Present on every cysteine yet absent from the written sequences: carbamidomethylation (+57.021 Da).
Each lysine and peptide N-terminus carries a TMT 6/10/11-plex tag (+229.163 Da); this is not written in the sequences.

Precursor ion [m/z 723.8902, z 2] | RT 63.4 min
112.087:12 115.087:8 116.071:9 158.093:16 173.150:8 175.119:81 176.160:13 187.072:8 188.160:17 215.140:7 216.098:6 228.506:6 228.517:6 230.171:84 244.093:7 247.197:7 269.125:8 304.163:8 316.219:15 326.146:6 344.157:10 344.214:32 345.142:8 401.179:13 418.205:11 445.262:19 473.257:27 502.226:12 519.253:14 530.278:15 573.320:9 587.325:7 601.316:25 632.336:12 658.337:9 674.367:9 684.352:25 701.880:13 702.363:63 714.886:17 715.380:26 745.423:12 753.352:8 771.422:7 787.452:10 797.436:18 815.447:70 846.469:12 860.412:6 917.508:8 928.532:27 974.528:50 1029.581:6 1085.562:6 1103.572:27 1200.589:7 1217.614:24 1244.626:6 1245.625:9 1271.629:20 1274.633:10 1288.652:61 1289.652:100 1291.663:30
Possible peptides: {"NEGATLITGGER": "99%"}
Modifications: only the fixed ones; Formula: C57[13C]4H104N17[15N]O22; Calculated monoisotopic mass: 1445.7677 Da; Mass error: -1.3 ppm; Cleavages seen: 10 of 11; From protein: Potassium-activated aldehyde dehydrogenase, mitochondrial (ALD4, P46367); Protein positions: 384-395; Organism: Saccharomyces cerevisiae; Observed mass: 1445.766 Da
Peak labels: 112.087 imm. R-NH3 | 158.093 y1-NH3 | 175.119 y1 | 187.072 int(EG) | 215.140 int(TL) | 216.098 int(TGG) | 230.171 tag ion | 244.093 int(GGE) | 304.163 y2 | 316.219 a1 | 344.157 y3-NH3 | 344.214 b1 | 345.142 int(TGGE) | 401.179 y4-NH3 | 418.205 y4 | 445.262 a2 | 473.257 b2 | 502.226 y5-NH3 | 519.253 y5 | 530.278 b3 | 573.320 a4 | 601.316 b4 | 632.336 y6 | 674.367 a5 | 684.352 b5-H2O | 702.363 b5 | 714.886 precursor-H2O(2+) | 715.380 precursor-NH3(2+) | 745.423 y7 | 787.452 a6 | 797.436 b6-H2O | 815.447 b6 | 846.469 y8 | 917.508 y9 | 928.532 b7 | 974.528 y10 | 1029.581 b8 | 1085.562 y11-H2O | 1103.572 y11

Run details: The sample was prepared from Saccharomyces cerevisiae. Enzyme: trypsin. Measured on Q Exactive.